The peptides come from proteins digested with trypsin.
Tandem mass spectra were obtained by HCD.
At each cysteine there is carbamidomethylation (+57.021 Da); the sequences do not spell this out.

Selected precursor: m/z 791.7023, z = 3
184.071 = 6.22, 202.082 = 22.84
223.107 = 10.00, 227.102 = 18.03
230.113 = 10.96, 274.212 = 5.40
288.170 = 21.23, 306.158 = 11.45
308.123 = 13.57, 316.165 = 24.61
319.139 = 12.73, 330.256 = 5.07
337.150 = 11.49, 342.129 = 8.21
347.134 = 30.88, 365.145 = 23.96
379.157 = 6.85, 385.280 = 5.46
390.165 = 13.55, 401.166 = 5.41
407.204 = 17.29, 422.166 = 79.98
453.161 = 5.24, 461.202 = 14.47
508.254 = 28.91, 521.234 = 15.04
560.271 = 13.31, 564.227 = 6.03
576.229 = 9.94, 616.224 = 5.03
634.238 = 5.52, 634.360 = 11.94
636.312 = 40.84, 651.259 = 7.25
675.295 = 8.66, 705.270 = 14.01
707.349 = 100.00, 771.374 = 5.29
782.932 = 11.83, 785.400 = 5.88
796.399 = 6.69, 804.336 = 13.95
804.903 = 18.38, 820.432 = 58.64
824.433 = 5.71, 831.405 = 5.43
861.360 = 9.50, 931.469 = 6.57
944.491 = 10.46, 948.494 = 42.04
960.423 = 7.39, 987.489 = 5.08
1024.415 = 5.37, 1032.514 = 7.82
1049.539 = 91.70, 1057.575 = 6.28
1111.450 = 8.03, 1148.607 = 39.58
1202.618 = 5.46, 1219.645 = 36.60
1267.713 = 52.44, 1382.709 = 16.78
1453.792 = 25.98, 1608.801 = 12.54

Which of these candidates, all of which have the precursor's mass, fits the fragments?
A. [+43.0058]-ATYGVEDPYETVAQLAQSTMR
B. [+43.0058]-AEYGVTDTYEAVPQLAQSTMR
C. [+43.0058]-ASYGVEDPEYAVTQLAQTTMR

C
Totals of matched b and y ions: 3 for A, 2 for B and 17 for C.

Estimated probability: 99%
Annotation: y_2 at 306.158 | y_3 at 407.204 | y_4 at 508.254 | y_5 at 636.312 | y_6 at 707.349 | y_7 at 820.432 | y_8 at 948.494 | y_9 at 1049.539 | y_10 at 1148.607 | y_11 at 1219.645 | y_12 at 1382.709 | y_14 at 1608.801 | y_14^2 at 804.903 | b_2 at 202.082 | b_3 at 365.145 | b_4 at 422.166 | b_5 at 521.234 | y_8-NH3 at 931.469 | y_9-NH3 at 1032.514 | y_11-NH3 at 1202.618 | y_14-NH3^2 at 796.399 | b_2-H2O at 184.071 | b_3-H2O at 347.134 | a_3 at 337.150 | int. PE at 227.102 | int. TQ at 230.113 | int. SYG at 308.123 | int. EDP at 342.129 | int. PEY at 390.165 | int. GVED at 401.166 | int. PEYA at 461.202 | int. PEYAV at 560.271